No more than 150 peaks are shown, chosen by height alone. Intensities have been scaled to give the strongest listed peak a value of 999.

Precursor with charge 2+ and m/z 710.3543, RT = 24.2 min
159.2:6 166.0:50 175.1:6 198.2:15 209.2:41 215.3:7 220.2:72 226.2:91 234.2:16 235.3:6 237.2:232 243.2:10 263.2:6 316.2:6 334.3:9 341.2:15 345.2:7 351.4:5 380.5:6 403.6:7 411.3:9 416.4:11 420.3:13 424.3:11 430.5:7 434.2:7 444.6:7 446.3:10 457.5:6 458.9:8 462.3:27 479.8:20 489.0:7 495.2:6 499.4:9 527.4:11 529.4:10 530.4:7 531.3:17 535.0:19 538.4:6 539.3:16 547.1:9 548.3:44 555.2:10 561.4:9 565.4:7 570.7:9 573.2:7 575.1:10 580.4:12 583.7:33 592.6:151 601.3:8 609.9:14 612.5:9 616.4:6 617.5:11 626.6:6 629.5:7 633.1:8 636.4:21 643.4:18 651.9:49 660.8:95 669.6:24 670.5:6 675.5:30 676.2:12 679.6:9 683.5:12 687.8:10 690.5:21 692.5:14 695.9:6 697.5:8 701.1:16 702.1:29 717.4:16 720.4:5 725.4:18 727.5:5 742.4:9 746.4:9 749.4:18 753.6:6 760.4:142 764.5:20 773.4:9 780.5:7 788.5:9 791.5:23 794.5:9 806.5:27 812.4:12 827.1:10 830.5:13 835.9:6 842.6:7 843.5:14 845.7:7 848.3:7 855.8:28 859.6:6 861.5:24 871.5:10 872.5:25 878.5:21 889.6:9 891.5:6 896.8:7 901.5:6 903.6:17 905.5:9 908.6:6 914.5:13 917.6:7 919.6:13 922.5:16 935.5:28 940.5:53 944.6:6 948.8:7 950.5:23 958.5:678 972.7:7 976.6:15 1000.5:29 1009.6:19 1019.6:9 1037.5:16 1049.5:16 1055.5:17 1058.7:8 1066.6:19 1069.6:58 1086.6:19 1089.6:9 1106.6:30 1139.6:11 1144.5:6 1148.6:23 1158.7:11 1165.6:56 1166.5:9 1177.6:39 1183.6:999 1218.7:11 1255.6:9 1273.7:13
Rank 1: VHPQPTPDQWSK
Match confidence: high, 99%
Formula: C64H94N18O19
Calculated mass: 1418.6943 Da
Mass error: -0.2 ppm
Intensity explained: 62%
Bonds covered: 7 of 11
Precursor neutral mass: 1418.694 Da
Peaks accounted for: 1183.6 -> y10, 958.5 -> y8, 237.2 -> b2, 592.6 -> y10(2+), 760.4 -> y6, 660.8 -> y11(2+), 220.2 -> b2-17, 1069.6 -> y9-17, 1165.6 -> y10-18, 940.5 -> y8-18, 651.9 -> y11-18(2+), 548.3 -> y4, 209.2 -> a2, 1000.5 -> b9, 462.3 -> b4, 872.5 -> b8, 861.5 -> y7, 479.8 -> y8(2+), 1166.5 -> y10-18 iso1

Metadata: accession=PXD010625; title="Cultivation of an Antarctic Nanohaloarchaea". Sample details: run type: fraction series; organism: Candidatus Nanohaloarchaeum antarcticus with Halorubrum lacusprofundi (enrichment co-culture); material: cells (whole cell protein extract); extract: SDS-PAGE gel slice, in-gel trypsin digest; fraction: gel slice 52-95 kDa. Digestion: trypsin. Measured on Orbitrap Fusion Lumos. Fragment masses are of low resolution, good to about 0.5 m/z.